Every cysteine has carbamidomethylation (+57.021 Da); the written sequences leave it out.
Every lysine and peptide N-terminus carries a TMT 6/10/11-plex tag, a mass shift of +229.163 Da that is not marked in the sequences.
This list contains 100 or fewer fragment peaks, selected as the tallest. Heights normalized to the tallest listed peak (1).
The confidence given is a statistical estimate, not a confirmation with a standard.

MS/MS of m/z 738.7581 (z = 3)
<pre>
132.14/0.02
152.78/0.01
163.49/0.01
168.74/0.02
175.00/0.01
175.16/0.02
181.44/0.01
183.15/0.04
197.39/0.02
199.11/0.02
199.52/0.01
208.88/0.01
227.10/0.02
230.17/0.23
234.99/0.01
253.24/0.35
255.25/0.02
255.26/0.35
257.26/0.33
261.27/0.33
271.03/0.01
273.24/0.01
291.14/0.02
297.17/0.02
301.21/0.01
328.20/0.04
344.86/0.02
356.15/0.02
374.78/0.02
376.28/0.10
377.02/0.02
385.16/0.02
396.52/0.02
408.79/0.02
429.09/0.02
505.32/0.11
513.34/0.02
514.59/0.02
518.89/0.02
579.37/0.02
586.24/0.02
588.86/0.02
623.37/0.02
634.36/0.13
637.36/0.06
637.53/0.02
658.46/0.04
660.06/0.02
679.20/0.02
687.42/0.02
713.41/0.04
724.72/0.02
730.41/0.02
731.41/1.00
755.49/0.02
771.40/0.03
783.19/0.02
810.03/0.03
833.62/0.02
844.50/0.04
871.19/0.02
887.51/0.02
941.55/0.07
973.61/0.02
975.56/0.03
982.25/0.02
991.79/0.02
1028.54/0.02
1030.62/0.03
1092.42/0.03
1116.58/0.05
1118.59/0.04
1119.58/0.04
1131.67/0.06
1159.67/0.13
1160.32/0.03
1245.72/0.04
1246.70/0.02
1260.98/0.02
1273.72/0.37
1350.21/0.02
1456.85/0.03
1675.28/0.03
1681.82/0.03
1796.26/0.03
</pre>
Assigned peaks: 376.28 = y1 | 505.32 = y2 | 634.36 = y3 | 731.41 = y4 | 844.50 = y5 | 941.55 = y6 | 301.21 = b1 | 658.46 = b2 | 973.61 = b5 | 1030.62 = b6 | 1159.67 = b7 | 1273.72 = b8 | 637.36 = b8 2+ | 713.41 = y4-H2O | 1131.67 = a7 | 1245.72 = a8 | 199.11 = PE-CO internal | 227.10 = PE internal | 356.15 = PEE internal | 230.17 = cleaved tag
Call: AKVESGENPLPEEK, probability 99%
Elemental formula: C89[13C]12H167N20[15N]3O31
Explained intensity: 49%
Protein: Cytochrome c oxidase assembly factor 6 (MGAL_10B063698, A0A8B6BWF7)
Protein's organism: Mytilus galloprovincialis

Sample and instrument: The sample was obtained from Mytilus galloprovincialis. The sample: run type: fraction series; material: gills; mixed conditions: control, solvent control (acetone) and TDCPP 10 µg/L at 7 and 28 days; extract: high pH reversed-phase peptide fraction; fraction: fraction 3. The peptides come from proteins digested with trypsin. Mass spectrometer: LTQ Orbitrap Elite.